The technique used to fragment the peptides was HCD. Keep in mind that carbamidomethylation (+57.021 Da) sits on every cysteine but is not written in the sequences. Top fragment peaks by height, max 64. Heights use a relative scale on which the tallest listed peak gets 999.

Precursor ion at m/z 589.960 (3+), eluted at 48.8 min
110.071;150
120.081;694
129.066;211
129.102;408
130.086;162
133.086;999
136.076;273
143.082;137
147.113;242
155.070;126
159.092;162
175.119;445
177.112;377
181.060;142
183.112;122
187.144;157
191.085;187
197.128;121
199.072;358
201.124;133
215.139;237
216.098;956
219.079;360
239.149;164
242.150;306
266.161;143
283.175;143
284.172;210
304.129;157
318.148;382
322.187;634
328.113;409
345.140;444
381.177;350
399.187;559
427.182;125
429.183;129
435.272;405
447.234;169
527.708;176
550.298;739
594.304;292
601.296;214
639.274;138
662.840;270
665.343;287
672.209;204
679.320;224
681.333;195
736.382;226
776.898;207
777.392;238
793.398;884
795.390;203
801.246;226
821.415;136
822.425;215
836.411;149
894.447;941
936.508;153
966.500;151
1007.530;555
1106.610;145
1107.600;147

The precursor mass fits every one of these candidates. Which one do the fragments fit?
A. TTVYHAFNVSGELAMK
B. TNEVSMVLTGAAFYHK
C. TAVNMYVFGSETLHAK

Candidate B.

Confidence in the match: near certain, 99%
What each peak is:
m/z 110.071: Imm-H
m/z 120.081: Imm-F
m/z 129.066: int(GA)
m/z 129.102: y1-18
m/z 130.086: y1-17
m/z 136.076: Imm-Y
m/z 143.082: int(AA)
m/z 147.113: y1
m/z 187.144: int(LT-28)
m/z 191.085: int(SM-28)
m/z 197.128: int(LT-18)
m/z 199.072: b2-17
m/z 215.139: int(LT)
m/z 216.098: b2
m/z 219.079: int(SM)
m/z 266.161: y2-18
m/z 284.172: y2
m/z 318.148: int(VSM)
m/z 328.113: b3-17
m/z 345.140: b3
m/z 427.182: b4-17
m/z 447.234: y3
m/z 594.304: y4
m/z 662.840: y12^2
m/z 665.343: y5
m/z 736.382: y6
m/z 776.898: y14^2
m/z 793.398: y7
m/z 894.447: y8
m/z 1007.530: y9
m/z 1106.610: y10